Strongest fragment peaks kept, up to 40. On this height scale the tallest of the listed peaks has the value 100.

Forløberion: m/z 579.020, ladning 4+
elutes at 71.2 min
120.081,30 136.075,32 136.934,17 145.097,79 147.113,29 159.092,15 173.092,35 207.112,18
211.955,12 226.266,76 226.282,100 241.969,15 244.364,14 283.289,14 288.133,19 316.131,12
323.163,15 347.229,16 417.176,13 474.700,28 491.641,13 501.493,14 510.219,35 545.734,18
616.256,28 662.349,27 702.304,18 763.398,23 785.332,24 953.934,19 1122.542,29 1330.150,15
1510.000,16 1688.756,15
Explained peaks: y(1) +K (147.113) | y(3) +TV (347.229) | y(5) +WE (662.349) | y(6) +T (763.398) | y(9) +PDF (1122.542) | y(16)++ (953.934) | b(2) +TA (173.092) | b(13)++ (702.304) | y(5)-NH3++ (323.163) | a(2) (145.097) | TW internal (288.133) | WE internal (316.131) | TWE internal (417.176) | imm(F) (120.081) | imm(Y) (136.075) | imm(W) (159.092)
Putative peptide: TAAYGHFGRDDPDFTWETVK
Certainty: 90%
Cleavages seen: 8 of 19; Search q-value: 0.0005; Neutral mass: 2312.051 Da

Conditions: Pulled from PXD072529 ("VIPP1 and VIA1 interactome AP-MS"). Species listed for the study: Synechocystis sp. PCC 6803 and Chlamydomonas reinhardtii. Enzyme: trypsin. Fragmentation was carried out by HCD.